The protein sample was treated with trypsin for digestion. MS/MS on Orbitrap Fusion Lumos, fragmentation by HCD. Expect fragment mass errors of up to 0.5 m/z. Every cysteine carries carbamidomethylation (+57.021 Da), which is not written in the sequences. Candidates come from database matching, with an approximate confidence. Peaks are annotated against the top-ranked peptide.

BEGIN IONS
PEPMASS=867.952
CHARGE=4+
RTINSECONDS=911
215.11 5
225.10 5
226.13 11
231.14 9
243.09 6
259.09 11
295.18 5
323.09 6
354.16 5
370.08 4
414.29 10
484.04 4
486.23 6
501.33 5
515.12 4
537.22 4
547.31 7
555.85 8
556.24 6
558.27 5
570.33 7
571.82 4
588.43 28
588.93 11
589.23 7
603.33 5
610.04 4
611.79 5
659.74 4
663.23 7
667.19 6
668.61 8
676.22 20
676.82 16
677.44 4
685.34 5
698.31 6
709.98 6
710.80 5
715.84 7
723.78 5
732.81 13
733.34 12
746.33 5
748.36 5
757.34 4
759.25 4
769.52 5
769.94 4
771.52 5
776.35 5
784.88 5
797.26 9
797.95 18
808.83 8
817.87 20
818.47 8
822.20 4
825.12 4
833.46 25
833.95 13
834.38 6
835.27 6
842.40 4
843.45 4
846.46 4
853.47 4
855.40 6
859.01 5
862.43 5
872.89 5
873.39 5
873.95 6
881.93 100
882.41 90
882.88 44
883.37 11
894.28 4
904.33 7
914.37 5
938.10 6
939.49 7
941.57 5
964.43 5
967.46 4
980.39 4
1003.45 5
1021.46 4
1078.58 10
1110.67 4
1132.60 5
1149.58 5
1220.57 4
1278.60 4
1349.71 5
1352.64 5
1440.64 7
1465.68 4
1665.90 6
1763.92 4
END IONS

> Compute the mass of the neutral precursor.
The neutral mass is 3467.779 Da, from (m/z − 1.00728) × 4.

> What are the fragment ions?
414.29: y4; 570.33: y5 +R; 1021.46: y10; 1078.58: y11 +G; 1149.58: y12 +A; 1440.64: y14 +YQ; 784.88: y15++ +Q; 1665.90: y16 +P; 833.46: y16++; 881.93: y17++ +P; 588.43: y17+++; 676.22: b11++; 732.81: b12++ +L; 797.26: b13++ +E; 1132.60: y12-NH3; 225.10: b2-NH3; 818.47: b7-NH3

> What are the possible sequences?
  LKHQKEAEEEELEIPPQYQAGGSGIHRPVAK, confident, 99%

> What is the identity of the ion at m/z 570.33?
You are looking at y5 at m/z 570.33, which corresponds to the last 5 residues (RPVAK), charge 1+.

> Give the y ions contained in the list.
y4, y5, y10, y11, y12, y14, y15, y16 and y17.

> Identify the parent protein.
RRP12-like protein (RRP12, Q5JTH9), residues 1195 to 1225.

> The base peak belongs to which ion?
m/z 881.93 is assigned as y17++, that is, the last 17 residues (PPQYQAGGSGIHRPVAK), charge 2+.